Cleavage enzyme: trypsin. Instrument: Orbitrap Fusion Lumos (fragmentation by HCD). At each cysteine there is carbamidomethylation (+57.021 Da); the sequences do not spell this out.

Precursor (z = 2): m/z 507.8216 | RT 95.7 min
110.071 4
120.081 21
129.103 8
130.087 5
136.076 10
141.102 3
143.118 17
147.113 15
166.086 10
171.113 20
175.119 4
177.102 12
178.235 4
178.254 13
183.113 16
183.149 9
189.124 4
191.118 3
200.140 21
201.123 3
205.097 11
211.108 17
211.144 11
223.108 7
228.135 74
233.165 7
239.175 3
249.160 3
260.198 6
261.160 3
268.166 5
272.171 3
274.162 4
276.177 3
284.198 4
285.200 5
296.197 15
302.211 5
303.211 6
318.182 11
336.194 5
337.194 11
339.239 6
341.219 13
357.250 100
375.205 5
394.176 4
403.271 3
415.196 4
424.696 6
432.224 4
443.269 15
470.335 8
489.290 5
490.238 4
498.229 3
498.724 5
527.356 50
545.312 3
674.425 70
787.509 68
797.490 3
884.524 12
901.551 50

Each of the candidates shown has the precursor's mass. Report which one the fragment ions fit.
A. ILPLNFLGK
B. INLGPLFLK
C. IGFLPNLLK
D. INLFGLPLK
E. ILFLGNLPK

D, which is INLFGLPLK. b and y ions matched: 2 for A, 7 for B, 5 for C, 11 for D and 3 for E.

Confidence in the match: very high, 99%
Matched peaks:
357.250  y3+
228.135  b2+
674.425  y6+
787.509  y7+
527.356  y5+
901.551  y8+
120.081  imm. F
200.140  a2+
171.113  int(GL)
143.118  int(GL-CO)
211.108  b2-NH3+
147.113  y1+
341.219  b3+
884.524  y8-NH3+
177.102  int(FG-CO)
318.182  int(LFG)
205.097  int(FG)
211.144  int(LP)
183.149  int(LP-CO)
129.103  y1-H2O+
470.335  y4+
233.165  int(LF-CO)
339.239  y3-H2O+
260.198  y2+
130.087  y1-NH3+
268.166  int(GLP)
375.205  int(NLF)
432.224  int(NLFG)
261.160  int(LF)
545.312  b5+